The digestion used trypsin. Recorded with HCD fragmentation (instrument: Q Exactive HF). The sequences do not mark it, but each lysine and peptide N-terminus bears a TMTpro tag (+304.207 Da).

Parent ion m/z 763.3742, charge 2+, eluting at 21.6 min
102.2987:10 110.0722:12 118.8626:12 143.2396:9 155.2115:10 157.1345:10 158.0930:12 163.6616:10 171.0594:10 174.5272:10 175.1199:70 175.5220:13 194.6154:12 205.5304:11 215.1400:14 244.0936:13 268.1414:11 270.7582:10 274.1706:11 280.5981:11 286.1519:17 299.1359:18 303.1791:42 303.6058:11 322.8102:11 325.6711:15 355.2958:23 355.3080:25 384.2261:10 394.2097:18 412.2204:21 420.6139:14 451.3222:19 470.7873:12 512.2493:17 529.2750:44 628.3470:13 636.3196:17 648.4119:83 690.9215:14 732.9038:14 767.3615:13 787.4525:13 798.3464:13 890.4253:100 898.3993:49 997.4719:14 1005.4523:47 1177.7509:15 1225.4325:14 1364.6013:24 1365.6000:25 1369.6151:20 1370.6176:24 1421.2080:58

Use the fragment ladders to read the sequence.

The uncharged mass of the precursor at m/z 763.3742 (2+) is 1524.734 Da.

With water plus a proton (19.018) as the starting point, the y ladder from the C-terminus reads:
y1 175.1199: +156.1021 = R
y2 303.1791: +128.0592 = Q
y4 529.2750: +226.0959 = perhaps E + P (order unknown)
y5 628.3470: +99.0720 = V
y7 890.4253: +262.0783 = perhaps D + F, or D + M(+15.99), or M + M (order unknown)
y8 1005.4523: +115.0270 = D
Intact peptide (MH+) less the final y ion: 520.29 = perhaps C + L/I, or D + T, or E + S, after taking off the terminal +304.21 (order unknown)

b-ion ladder, read starting at the N-terminus, from a single proton (1.007):
b? 636.3196: +635.3123 = a gap, not read here
b? 767.3615: +131.0419 = M
b? 898.3993: +131.0378 = M
b? 997.4719: +99.0726 = V

Putting the steps together: {520.29}DMMV{226.0959}QR. This is not a full sequence.

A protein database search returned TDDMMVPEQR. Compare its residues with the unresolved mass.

520.29 = (+304.21)-TD (calculated 520.282)
226.0959 = PE (calculated 226.095)
Whole peptide: calculated 1524.724 Da, measured 1524.734.

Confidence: confident, 99%
Assigned peaks: [(175.1199, "y1"), (303.1791, "y2"), (529.2750, "y4"), (628.3470, "y5"), (890.4253, "y7"), (1005.4523, "y8"), (636.3196, "b3"), (767.3615, "b4"), (898.3993, "b5"), (997.4719, "b6"), (158.0930, "y1-NH3"), (286.1519, "y2-NH3"), (512.2493, "y4-NH3")]